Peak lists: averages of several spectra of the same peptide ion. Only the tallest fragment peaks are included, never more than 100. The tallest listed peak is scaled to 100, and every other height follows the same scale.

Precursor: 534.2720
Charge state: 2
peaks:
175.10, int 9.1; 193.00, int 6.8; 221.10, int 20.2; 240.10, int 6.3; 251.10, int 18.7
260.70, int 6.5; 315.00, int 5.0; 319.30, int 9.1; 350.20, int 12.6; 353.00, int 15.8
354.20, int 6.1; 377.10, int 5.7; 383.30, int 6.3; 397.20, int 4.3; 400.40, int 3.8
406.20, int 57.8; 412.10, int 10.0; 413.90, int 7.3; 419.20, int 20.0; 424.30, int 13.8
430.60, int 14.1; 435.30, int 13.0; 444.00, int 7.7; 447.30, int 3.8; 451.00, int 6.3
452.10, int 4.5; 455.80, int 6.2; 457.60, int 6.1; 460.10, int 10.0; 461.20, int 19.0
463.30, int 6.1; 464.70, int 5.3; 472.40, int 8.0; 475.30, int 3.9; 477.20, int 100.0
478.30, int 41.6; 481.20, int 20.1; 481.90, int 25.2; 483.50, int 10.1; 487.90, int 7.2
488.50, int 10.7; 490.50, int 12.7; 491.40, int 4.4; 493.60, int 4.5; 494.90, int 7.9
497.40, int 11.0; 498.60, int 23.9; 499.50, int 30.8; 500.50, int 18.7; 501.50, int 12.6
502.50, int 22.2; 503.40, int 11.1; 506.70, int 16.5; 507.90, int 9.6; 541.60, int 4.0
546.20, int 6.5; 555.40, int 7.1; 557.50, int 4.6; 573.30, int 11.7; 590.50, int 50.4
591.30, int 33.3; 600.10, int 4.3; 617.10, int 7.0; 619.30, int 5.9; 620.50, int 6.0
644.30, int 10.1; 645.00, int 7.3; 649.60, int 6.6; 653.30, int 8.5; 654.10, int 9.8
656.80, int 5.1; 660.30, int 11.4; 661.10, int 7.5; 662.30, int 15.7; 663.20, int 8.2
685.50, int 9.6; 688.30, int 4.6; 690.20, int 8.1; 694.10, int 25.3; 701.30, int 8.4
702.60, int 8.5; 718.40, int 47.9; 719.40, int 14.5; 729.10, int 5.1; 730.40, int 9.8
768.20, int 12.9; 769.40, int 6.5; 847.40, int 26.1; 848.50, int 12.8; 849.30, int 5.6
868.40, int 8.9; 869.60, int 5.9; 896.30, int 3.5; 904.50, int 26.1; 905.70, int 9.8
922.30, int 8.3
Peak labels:
* 319.30 = y3 +TAK
* 406.20 = y4 +S
* 477.20 = y5 +A
* 590.50 = y6 +I
* 718.40 = y7 +Q
* 847.40 = y8 +E
* 424.30 = y8++
* 904.50 = y9 +G
* 221.10 = b2 +YG
* 350.20 = b3 +E
* 662.30 = b6 +QIA
* 460.10 = b4-H2O
* 461.20 = b4-NH3
* 644.30 = b6-H2O
* 193.00 = a2
* 573.30 = b5-H2O or y6-NH3
* 478.30 = y5 M+1
* 663.20 = b6 M+1
* 719.40 = y7 M+1
* 848.50 = y8 M+1
Peptide call: YGEQIASTAK
Assignment confidence: secure
Other possibilities: none found
PTMs: none
Calculated monoisotopic mass: 1066.5295 Da
Share of listed intensity explained: 41%
Bonds covered: 7 of 9
Source protein: tRNA (adenine(58)-N(1))-methyltransferase catalytic subunit trm61 (cpd1, O14307)
Taxon: Schizosaccharomyces pombe
Order not shown by the fragments: T8-K10

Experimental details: The origin of the sample is Schizosaccharomyces pombe. Peptides were fragmented with CID. Low-resolution MS/MS; allow 0.5 m/z on fragment masses.